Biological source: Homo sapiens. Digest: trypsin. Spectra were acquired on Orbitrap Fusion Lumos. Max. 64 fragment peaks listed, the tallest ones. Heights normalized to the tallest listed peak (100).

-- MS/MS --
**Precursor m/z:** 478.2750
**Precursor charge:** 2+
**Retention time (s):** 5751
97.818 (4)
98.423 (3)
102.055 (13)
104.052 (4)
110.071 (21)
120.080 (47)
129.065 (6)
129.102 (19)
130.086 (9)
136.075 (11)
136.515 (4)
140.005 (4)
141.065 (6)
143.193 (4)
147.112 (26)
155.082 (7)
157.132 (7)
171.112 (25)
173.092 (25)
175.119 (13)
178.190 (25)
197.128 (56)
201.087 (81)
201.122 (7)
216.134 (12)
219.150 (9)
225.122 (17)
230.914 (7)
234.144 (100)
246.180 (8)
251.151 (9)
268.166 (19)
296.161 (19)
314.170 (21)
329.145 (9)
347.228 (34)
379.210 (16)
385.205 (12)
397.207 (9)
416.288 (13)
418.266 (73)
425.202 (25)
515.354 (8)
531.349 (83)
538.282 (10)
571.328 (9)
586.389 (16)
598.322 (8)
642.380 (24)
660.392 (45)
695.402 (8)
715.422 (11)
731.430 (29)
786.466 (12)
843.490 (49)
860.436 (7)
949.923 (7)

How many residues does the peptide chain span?
Length: 9 residues.

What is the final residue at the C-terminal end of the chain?
The residue is lysine (K).

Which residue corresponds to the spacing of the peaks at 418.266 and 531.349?
The residue mass of leucine or isoleucine (L/I) is 113.084, which matches the gap of 113.083.

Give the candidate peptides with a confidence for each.
[-17.0265]-QLAELAISK
Certainty: 99%
Other candidates: none in contention

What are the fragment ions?
y2 234.144; y5 531.349; internal AE 201.087; y4 418.266; a2 197.128; y6 660.392; y3 347.228; y7 731.430; y1 147.112; b4 425.202; internal AE-CO 173.092; y6-H2O 642.380; internal LAE 314.170; y1-H2O 129.102; b3 296.161; a3 268.166; b2 225.122; imm(E) 102.055; y2-H2O 216.134; internal AELA 385.205; b5 538.282; y1-NH3 130.086; a4 397.207; y4-NH3 2+ 201.122

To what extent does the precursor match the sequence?
The calculated m/z comes out at 478.2766, for an error of -3.3 ppm.

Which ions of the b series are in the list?
b2, b3, b4 and b5.